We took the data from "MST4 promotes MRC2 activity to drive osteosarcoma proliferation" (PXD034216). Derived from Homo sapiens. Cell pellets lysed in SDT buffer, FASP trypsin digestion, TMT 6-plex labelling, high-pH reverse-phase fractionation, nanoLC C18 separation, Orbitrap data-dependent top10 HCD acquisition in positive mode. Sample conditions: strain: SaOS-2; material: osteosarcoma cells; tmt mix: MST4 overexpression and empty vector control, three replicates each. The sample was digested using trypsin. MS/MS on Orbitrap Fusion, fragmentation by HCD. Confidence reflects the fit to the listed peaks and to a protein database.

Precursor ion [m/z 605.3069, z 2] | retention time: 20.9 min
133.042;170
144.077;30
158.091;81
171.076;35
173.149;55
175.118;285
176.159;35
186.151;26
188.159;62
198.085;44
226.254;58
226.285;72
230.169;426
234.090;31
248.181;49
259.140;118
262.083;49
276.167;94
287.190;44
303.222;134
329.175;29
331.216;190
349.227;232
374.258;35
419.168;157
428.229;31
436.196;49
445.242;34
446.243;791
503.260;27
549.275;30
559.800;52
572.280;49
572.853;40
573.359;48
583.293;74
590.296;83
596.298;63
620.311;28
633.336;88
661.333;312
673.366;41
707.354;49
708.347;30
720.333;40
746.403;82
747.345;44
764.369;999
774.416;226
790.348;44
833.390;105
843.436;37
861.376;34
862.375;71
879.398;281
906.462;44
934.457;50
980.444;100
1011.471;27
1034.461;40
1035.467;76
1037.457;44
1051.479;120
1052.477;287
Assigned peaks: 175.118 is y1+; 276.167 is y2+; 436.196 is y3+; 549.275 is y4+; 620.311 is y5+; 707.354 is y6+; 764.369 is y7+; 879.398 is y8+; 331.216 is b1+; 446.243 is b2+; 503.260 is b3+; 590.296 is b4+; 661.333 is b5+; 774.416 is b6+; 934.457 is b7+; 158.091 is y1-NH3+; 259.140 is y2-NH3+; 419.168 is y3-NH3+; 747.345 is y7-NH3+; 861.376 is y8-H2O+; 862.375 is y8-NH3+; 428.229 is b2-H2O+; 572.280 is b4-H2O+; 303.222 is a1+; 633.336 is a5+; 596.298 is p-H2O++; 234.090 is int. C(cam)T-CO; 262.083 is int. C(cam)T; 133.042 is C(cam) immonium; 230.169 is cleaved tag
Putative peptide: (tmt)-TN(deam)GSALC(cam)TR (firm)
Modified residues: a TMT 6/10/11-plex tag on the N-terminus, deamidation on N2 and carbamidomethylation on C7; Formula: C45[13C]4H85N14[15N]O18S; Monoisotopic mass: 1208.6022 Da; Precursor error: -2.5 ppm; Matched intensity: 70%; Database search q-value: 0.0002; Protein match: Protein flightless-1 homolog (FLII, Q13045); Residues: 1061-1069